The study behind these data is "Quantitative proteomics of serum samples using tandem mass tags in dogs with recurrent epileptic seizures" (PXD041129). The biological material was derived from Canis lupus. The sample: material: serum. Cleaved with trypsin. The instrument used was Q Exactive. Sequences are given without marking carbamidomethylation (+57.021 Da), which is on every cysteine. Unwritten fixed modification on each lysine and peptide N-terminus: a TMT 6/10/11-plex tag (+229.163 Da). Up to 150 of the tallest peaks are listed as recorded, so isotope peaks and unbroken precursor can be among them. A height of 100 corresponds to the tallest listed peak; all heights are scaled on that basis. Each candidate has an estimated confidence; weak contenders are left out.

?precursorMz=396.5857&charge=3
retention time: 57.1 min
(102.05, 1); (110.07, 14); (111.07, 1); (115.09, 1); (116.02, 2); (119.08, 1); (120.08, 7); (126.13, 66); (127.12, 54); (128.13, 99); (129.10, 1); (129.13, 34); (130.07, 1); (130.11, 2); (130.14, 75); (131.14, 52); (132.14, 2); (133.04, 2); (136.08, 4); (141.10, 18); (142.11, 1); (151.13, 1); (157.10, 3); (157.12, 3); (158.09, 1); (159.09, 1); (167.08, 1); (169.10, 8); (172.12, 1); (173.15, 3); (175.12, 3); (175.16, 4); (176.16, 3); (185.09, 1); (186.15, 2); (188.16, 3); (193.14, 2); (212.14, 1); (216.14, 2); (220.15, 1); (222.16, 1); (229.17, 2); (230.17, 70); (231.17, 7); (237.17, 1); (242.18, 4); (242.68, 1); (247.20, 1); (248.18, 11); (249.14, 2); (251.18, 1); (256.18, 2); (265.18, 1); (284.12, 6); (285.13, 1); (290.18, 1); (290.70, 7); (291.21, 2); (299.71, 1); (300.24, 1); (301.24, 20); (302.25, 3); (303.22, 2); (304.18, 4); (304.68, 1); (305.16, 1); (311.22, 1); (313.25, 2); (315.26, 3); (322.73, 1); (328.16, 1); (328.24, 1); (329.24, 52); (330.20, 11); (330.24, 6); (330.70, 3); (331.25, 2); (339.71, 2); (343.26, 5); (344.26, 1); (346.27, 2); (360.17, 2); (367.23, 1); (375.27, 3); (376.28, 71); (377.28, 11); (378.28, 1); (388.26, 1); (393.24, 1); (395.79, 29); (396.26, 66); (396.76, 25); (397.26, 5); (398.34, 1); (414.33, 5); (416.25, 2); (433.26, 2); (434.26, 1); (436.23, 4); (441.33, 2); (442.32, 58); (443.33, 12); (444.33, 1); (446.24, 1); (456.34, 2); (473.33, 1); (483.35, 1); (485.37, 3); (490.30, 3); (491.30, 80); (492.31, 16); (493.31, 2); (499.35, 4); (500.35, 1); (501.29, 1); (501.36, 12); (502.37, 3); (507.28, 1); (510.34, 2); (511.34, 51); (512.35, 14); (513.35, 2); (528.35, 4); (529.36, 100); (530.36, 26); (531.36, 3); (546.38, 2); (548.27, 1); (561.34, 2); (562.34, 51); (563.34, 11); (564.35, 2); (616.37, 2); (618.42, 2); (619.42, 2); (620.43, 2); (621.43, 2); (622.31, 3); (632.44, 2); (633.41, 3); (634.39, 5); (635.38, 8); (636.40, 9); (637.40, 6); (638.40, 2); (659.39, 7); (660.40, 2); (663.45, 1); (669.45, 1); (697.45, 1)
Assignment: VLSPADK
Probability: 0.98
Mods: only the fixed ones
Chemical formula: C48[13C]8H96N10[15N]2O15
Calculated monoisotopic mass: 1186.7327 Da
Cleavages seen: 6 of 6
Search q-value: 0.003
Precursor neutral mass: 1186.735 Da
Assigned peaks:
- 529.36: b(3)
- 128.13: tag reporter
- 491.30: y(2)
- 130.14: tag reporter
- 376.28: y(1)
- 230.17: tag ion
- 126.13: tag reporter
- 442.32: b(2)
- 127.12: tag reporter
- 131.14: tag reporter
- 329.24: b(1)
- 562.34: y(3)
- 511.34: b(3)-H2O
- 129.13: tag reporter
- 530.36: b(3) iso1
- 301.24: a(1)
- 141.10: internal PA-CO
- 492.31: y(2) iso1
- 512.35: b(3)-H2O iso1
- 501.36: a(3)
- 443.33: b(2) iso1
- 377.28: y(1) iso1
- 563.34: y(3) iso1
- 330.20: y(4)(2+)
- 169.10: internal PA
- 659.39: y(4)
- 231.17: tag ion iso1
- 330.24: b(1) iso1
- 284.12: internal PAD
- 414.33: a(2)
- 531.36: b(3) iso2
- 330.70: y(4)(2+) iso1
- 502.37: a(3) iso1
- 157.10: internal SP-CO
- 302.25: a(1) iso1
- 493.31: y(2) iso2
- 660.40: y(4) iso1
- 513.35: b(3)-H2O iso2
- 132.14: tag reporter iso1
- 564.35: y(3) iso2
- 378.28: y(1) iso2
- 185.09: internal SP
- 444.33: b(2) iso2
- 669.45: a(5)
- 697.45: b(5)
- 142.11: internal PA-CO iso1
- 285.13: internal PAD iso1
- 167.08: internal SP-H2O